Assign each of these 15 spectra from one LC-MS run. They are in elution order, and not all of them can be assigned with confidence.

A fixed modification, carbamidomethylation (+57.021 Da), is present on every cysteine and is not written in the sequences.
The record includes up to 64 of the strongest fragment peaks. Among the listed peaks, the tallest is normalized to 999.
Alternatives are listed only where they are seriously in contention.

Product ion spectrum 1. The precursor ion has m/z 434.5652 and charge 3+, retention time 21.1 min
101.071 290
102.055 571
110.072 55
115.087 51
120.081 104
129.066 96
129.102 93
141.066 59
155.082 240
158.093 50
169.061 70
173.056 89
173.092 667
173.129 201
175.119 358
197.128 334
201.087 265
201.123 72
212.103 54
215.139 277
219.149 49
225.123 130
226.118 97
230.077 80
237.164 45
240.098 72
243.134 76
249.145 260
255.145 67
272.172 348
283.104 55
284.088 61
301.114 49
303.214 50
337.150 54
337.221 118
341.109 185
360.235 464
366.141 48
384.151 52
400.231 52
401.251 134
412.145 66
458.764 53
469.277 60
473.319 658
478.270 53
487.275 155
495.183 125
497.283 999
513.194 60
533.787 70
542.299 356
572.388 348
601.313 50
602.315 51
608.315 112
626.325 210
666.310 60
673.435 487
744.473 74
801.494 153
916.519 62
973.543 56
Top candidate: AEQGDGATVLGKR
Confidence: very strong
Mass error: +0.2 ppm
Bond coverage: 11 of 12
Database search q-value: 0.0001
Protein: Dimethylglycine dehydrogenase, mitochondrial (DMGDH, A0A671VKX2)
Order not fixed by the main ion series: A1-E2
Assignments:
  175.119 y1
  303.214 y2
  360.235 y3
  473.319 y4
  237.164 y4^2+
  572.388 y5
  673.435 y6
  337.221 y6^2+
  744.473 y7
  801.494 y8
  401.251 y8^2+
  916.519 y9
  458.764 y9^2+
  973.543 y10
  487.275 y10^2+
  201.087 b2
  158.093 y1-NH3
  478.270 y10-H2O^2+
  542.299 y11-H2O^2+
  173.092 a2
  129.066 GA internal
  173.056 GD internal
  173.129 TV-CO internal
  201.123 TV internal
  230.077 GDG internal
  301.114 QGD internal
  101.071 Q immonium
  102.055 E immonium

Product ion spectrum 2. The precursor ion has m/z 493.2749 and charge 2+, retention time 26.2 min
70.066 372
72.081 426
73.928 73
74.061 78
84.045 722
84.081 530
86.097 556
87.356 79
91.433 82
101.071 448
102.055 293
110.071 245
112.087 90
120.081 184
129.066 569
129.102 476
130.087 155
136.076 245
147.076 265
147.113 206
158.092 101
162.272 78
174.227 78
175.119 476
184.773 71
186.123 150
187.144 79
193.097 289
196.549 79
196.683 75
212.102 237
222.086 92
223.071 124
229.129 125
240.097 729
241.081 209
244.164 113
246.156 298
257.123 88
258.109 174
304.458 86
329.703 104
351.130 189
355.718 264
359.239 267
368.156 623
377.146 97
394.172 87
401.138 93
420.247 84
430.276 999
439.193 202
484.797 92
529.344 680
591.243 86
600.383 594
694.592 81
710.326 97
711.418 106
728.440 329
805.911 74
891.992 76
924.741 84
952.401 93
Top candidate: EQQAVALAR
Confidence: very strong
Mass error: +0.0 ppm
Bond coverage: 7 of 8
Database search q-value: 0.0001
Protein: Aldehyde dehydrogenase (aldh3a2b, A0A671W9Z7)
Order not fixed by the main ion series: E1-Q2
Assignments:
  175.119 y1
  246.156 y2
  359.239 y3
  430.276 y4
  529.344 y5
  600.383 y6
  728.440 y7
  258.109 b2
  158.092 y1-NH3
  229.129 y2-NH3
  711.418 y7-NH3
  240.097 b2-H2O
  241.081 b2-NH3
  368.156 b3-H2O
  439.193 b4-H2O
  102.055 a1
  257.123 QQ internal
  72.081 V immonium
  84.045 E-H2O immonium
  86.097 L/I immonium
  101.071 Q immonium
  112.087 R-NH3 immonium

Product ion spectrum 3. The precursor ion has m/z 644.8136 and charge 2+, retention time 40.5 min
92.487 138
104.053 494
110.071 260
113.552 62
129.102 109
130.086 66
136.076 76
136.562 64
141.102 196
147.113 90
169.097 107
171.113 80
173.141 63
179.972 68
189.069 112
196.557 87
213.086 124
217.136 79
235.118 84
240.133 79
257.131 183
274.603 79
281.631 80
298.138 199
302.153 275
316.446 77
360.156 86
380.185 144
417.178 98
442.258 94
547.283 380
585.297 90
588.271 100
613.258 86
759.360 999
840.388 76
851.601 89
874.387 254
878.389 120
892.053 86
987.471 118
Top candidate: LGMLDPDERDK
Confidence: very strong
Mass error: -0.2 ppm
Bond coverage: 7 of 10
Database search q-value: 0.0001
Protein: Peroxiredoxin-6 (prdx6, A0A671V7L5)
Order not fixed by the main ion series: P6-D7, E8-D10
Assignments:
  147.113 y1
  547.283 y4
  759.360 y6
  380.185 y6^2+
  874.387 y7
  987.471 y8
  588.271 y10^2+
  171.113 b2
  302.153 b3
  129.102 y1-H2O
  130.086 y1-NH3
  189.069 GM internal
  213.086 DP internal
  360.156 MLD internal
  417.178 GMLD internal
  613.258 PDERD internal
  104.053 M immonium

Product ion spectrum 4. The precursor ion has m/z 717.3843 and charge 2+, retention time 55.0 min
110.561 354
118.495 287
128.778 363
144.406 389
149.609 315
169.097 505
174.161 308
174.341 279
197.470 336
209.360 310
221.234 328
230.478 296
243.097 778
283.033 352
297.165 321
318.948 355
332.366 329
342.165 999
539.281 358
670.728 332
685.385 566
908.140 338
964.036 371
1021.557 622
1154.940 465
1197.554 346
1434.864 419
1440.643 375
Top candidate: [+42.0106]-AEVAPAPAPTTAPAK
Confidence: strong
Mass error: -1.5 ppm
Bond coverage: 4 of 14
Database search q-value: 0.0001
Protein: Histone H1 (A0A671VCQ7)
Order not fixed by the main ion series: A1-E2, P5-A8, P9-K15
Assignments:
  685.385 y7
  1021.557 y11
  243.097 b2
  342.165 b3
  539.281 PAPTTA internal

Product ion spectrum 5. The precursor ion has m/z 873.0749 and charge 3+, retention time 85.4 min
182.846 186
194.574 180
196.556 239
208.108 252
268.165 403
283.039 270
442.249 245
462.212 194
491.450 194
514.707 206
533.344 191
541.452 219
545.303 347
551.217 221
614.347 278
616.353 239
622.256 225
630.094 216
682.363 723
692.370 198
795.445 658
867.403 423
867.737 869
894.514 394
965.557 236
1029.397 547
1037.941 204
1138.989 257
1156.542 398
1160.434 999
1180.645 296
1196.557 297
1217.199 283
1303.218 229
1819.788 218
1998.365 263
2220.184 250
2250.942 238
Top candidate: QPSMTDRDDMPYTNAVIHEIQR
Confidence: strong
Mass error: -1.2 ppm
Bond coverage: 7 of 21
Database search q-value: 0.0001
Protein: Cytochrome P450 2J6-like (LOC115591998, A0A671W4Q3)
Order not fixed by the main ion series: Q1-P2, S3-Y12, T13-N14, E19-R22
Assignments:
  545.303 y4
  682.363 y5
  795.445 y6
  894.514 y7
  965.557 y8
  1180.645 y10
  1196.557 y20^2+
  208.108 b2-H2O
  1029.397 b9-NH3
  514.707 b9-H2O^2+
  1160.434 b10-NH3
  867.403 precursor-NH3^3+
  867.737 precursor-NH3^3+ iso1

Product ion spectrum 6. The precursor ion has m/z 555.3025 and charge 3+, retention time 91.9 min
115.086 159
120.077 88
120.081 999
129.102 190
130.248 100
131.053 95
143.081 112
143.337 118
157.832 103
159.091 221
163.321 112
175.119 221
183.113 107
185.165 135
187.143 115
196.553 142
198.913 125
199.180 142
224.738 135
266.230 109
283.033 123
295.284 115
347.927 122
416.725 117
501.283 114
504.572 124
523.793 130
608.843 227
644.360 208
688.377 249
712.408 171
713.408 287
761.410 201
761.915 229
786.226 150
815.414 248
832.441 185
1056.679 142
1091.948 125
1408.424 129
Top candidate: AAFSAGITIPEQFRR
Confidence: strong
Mass error: +0.9 ppm
Bond coverage: 6 of 14
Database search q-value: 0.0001
Protein: Aldehyde dehydrogenase (ALDH3B2, A0A671U6F0)
Order not fixed by the main ion series: F3-S4, G6-I7, T8-I9, P10-R14
Assignments:
  175.119 y1
  416.725 y6^2+
  523.793 y8^2+
  608.843 y10^2+
  644.360 y11^2+
  761.410 y13^2+
  143.081 b2
  815.414 y6-NH3
  115.086 a2
  120.081 F immonium
  761.915 y13^2+ iso1

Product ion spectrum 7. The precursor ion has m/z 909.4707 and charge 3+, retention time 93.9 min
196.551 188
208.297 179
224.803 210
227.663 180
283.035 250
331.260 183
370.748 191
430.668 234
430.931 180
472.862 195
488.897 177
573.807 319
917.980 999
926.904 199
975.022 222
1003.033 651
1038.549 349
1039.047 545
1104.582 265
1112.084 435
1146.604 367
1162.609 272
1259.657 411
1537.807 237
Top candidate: VSDTTFAGIPVTVYEPPAGGEGHLRR
Confidence: strong
Mass error: +2.9 ppm
Bond coverage: 6 of 25
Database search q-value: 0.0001
Protein: Neutral cholesterol ester hydrolase 1 (nceh1a, A0A671WPV2)
Order not fixed by the main ion series: V1-T4, G8-I9, P10-E15, P16-R26
Assignments:
  1146.604 y11
  573.807 y11^2+
  917.980 y17^2+
  1003.033 y19^2+
  1038.549 y20^2+
  1112.084 y21^2+
  1162.609 y22^2+
  1039.047 y20^2+ iso1

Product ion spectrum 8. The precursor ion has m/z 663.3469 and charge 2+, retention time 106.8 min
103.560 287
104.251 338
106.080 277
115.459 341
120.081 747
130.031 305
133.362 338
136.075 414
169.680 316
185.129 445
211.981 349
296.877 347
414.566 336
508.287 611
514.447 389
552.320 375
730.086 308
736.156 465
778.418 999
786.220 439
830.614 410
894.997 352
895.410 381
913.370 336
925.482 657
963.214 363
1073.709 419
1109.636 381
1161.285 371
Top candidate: LADTFGNVFSVR
Confidence: strong
Mass error: +1.3 ppm
Bond coverage: 4 of 11
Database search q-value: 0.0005
Protein: Cytochrome P450, family 2, subfamily N, polypeptide 13 (LOC115592003, A0A671VYZ4)
Order not fixed by the main ion series: L1-A2, D3-T4, G6-V8, F9-R12
Assignments:
  508.287 y4
  778.418 y7
  925.482 y8
  185.129 b2
  120.081 F immonium

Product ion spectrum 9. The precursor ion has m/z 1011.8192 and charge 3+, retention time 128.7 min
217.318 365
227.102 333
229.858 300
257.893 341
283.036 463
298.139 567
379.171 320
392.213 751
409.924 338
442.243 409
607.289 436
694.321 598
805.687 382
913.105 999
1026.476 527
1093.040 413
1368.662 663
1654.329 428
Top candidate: APEPMGEHFIAESFDRGTLDGWVVSSAK
Confidence: weak
Assignments:
  392.213 y4
  1093.040 y20^2+
  1368.662 y25^2+
  298.139 b3
  442.243 GWVV internal

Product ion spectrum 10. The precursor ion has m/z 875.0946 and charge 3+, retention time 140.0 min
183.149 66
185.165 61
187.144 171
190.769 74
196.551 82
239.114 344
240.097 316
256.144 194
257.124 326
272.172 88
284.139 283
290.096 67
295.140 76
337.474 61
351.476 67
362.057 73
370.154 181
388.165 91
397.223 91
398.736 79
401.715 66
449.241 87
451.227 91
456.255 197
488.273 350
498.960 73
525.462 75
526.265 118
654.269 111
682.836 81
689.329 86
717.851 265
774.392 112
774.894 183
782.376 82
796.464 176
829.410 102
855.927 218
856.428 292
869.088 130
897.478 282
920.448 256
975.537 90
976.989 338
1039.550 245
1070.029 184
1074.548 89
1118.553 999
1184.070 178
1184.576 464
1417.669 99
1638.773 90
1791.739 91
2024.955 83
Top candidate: QQMPWLEYLAGSEDYSLRPSPR
Confidence: very strong
Mass error: +3.2 ppm
Bond coverage: 11 of 21
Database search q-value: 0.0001
Protein: Sulfotransferase (LOC115575714, A0A671Z0Z8)
Order not fixed by the main ion series: A10-D14, Y15-R18, P19-S20, P21-R22
Assignments:
  272.172 y2
  456.255 y4
  975.537 y8
  488.273 y8^2+
  717.851 y13^2+
  774.392 y14^2+
  855.927 y15^2+
  920.448 y16^2+
  976.989 y17^2+
  1070.029 y18^2+
  1118.553 y19^2+
  1184.070 y20^2+
  257.124 b2
  388.165 b3
  1417.669 y13-NH3
  239.114 b2-H2O
  240.097 b2-NH3
  370.154 b3-H2O
  654.269 b5-NH3
  869.088 precursor-H2O^3+
  256.144 PW-CO internal
  284.139 PW internal
  397.223 PWL internal
  526.265 PWLE internal
  689.329 PWLEY internal
  774.894 y14^2+ iso1
  856.428 y15^2+ iso1
  1184.576 y20^2+ iso1

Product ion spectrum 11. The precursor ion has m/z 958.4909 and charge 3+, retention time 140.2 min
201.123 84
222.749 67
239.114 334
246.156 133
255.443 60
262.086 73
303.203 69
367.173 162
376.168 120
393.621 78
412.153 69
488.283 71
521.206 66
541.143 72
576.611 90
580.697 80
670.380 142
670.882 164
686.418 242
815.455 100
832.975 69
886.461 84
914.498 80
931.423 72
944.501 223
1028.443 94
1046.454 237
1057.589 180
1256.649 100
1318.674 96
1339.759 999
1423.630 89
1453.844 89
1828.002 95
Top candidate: THQYDTNVSPMFIPGKIEEVVLEAR
Confidence: strong
Mass error: +2.8 ppm
Bond coverage: 10 of 24
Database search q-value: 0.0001
Protein: Glycogen debranching enzyme (AGL, A0A671UFB2)
Order not fixed by the main ion series: T1-H2, Y4-S9, P10-I13, P14-K16, L22-E23, A24-R25
Assignments:
  246.156 y2
  488.283 y4
  686.418 y6
  815.455 y7
  944.501 y8
  1057.589 y9
  1339.759 y12
  670.380 y12^2+
  1828.002 y16
  914.498 y16^2+
  239.114 b2
  367.173 b3
  1046.454 b9
  1028.443 b9-H2O
  376.168 PMF internal
  670.882 y12^2+ iso1

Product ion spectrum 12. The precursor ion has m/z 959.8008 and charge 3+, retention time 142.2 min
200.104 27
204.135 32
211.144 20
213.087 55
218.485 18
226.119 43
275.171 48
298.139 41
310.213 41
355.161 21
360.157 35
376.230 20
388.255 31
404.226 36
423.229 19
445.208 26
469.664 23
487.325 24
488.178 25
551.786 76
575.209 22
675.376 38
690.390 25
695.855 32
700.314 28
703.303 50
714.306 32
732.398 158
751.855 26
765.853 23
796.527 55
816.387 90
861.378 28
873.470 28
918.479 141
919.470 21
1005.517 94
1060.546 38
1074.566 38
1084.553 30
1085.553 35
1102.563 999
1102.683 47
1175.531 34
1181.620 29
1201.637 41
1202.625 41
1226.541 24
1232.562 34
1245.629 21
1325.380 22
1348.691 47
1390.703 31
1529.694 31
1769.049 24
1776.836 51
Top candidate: LKSDDWAPDFGPAEFVPSWGATVTGAR
Confidence: strong
Mass error: +1.3 ppm
Bond coverage: 11 of 26
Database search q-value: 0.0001
Protein: Formimidoyltransferase-cyclodeaminase (FTCD, A0A671YZ77)
Order not fixed by the main ion series: L1-A7, P8-F10, P12-E14, A21-V23, T24-R27
Assignments:
  404.226 y4
  675.376 y7
  732.398 y8
  918.479 y9
  1005.517 y10
  1102.563 y11
  551.786 y11^2+
  1201.637 y12
  1348.691 y13
  816.387 b7
  1175.531 b10
  1232.562 b11
  1529.694 b14
  1084.553 y11-H2O
  1085.553 y11-NH3
  213.087 PD internal
  226.119 GPA internal
  298.139 PAE internal
  355.161 GPAE internal
  360.157 PDF internal
  445.208 PAEF internal
  488.178 DDWA internal
Probably co-isolated: QAPQTIHLPTGDTLDVFDAAERYQQSGVPLVVLAGK (4+, m/z 959.51): b2 200.104, y2 204.135, y3 275.171, y4 388.255, y5 487.325, y8 796.527

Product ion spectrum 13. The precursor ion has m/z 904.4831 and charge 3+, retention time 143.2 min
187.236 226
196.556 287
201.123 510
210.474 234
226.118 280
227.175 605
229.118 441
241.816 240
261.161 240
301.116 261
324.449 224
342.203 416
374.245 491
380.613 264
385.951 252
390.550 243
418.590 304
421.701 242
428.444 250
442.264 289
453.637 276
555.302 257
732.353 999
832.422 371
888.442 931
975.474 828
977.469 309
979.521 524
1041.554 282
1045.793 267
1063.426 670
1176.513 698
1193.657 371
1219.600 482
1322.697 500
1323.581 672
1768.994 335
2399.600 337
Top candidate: EVILSGGAINSPQLLMLSGVGNADDLK
Confidence: strong
Mass error: +2.3 ppm
Bond coverage: 7 of 26
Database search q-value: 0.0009
Protein: Choline dehydrogenase (CHDH, A0A671YNX8)
Order not fixed by the main ion series: E1-V2, L4-S11, P12-L15, M16-L17, G19-V20, G21-K27
Assignments:
  732.353 y7
  888.442 y9
  975.474 y10
  1219.600 y12
  229.118 b2
  342.203 b3
  1041.554 b11
  201.123 a2
  301.116 NAD internal
Probably co-isolated: ILFIFIDSDVDDNQR (2+, m/z 905.46): b2 227.175, b3 374.245, y9 1063.426, y10 1176.513, y11 1323.581

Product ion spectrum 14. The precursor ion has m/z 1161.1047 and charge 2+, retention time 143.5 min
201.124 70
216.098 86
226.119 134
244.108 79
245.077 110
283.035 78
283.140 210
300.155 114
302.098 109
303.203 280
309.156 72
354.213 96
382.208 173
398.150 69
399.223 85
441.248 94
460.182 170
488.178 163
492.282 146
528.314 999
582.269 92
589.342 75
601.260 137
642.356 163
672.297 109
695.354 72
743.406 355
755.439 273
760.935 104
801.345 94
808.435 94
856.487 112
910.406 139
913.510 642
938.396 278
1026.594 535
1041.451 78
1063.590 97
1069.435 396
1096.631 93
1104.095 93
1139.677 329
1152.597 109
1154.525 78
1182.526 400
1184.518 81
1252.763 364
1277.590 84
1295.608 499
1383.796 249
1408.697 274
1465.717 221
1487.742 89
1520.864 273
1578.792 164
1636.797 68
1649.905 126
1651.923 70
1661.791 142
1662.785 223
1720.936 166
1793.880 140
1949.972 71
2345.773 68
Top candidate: DEGWLAEHMLILGITNPQGVK
Confidence: very strong
Mass error: +2.7 ppm
Bond coverage: 16 of 20
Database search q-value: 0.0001
Protein: phosphoenolpyruvate carboxykinase (GTP) (LOC115570473, A0A671VLK4)
Order not fixed by the main ion series: D1-E2, P17-Q18, G19-K21
Assignments:
  303.203 y3
  528.314 y5
  642.356 y6
  743.406 y7
  856.487 y8
  913.510 y9
  1026.594 y10
  1139.677 y11
  1252.763 y12
  1383.796 y13
  1520.864 y14
  760.935 y14^2+
  1649.905 y15
  1720.936 y16
  245.077 b2
  302.098 b3
  488.178 b4
  601.260 b5
  672.297 b6
  801.345 b7
  938.396 b8
  1069.435 b9
  1182.526 b10
  1295.608 b11
  1408.697 b12
  1465.717 b13
  1578.792 b14
  1793.880 b16
  1277.590 b11-H2O
  460.182 a4
  910.406 a8
  1041.451 a9
  1154.525 a10
  1152.597 precursor-NH3^2+
  216.098 TN internal
  226.119 PQ internal
  244.108 GW internal
  283.140 PQG internal
  382.208 PQGV internal
  398.150 EHM internal

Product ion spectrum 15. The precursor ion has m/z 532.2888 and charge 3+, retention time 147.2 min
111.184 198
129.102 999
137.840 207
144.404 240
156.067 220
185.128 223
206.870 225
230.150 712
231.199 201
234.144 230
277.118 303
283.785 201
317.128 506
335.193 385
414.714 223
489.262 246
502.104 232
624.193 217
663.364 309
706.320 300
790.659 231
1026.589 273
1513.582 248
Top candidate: MNAIFEIIAASVTKS
Confidence: strong
Mass error: +0.6 ppm
Bond coverage: 5 of 14
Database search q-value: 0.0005
Protein: Apolipoprotein A-I (apoa1, O42175)
Order not fixed by the main ion series: M1-A3, I4-E6, A9-V12, K14-S15
Assignments:
  234.144 y2
  335.193 y3
  663.364 y7
  317.128 b3
  706.320 b6

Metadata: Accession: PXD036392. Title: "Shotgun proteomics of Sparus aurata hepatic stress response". This one is from Sparus aurata. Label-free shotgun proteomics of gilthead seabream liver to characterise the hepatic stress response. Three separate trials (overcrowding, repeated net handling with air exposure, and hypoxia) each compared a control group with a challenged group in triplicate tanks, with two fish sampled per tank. Experimental condition: material: liver; trial: overcrowding; time: 54 days. Cleavage enzyme: trypsin. Data were collected on Q Exactive.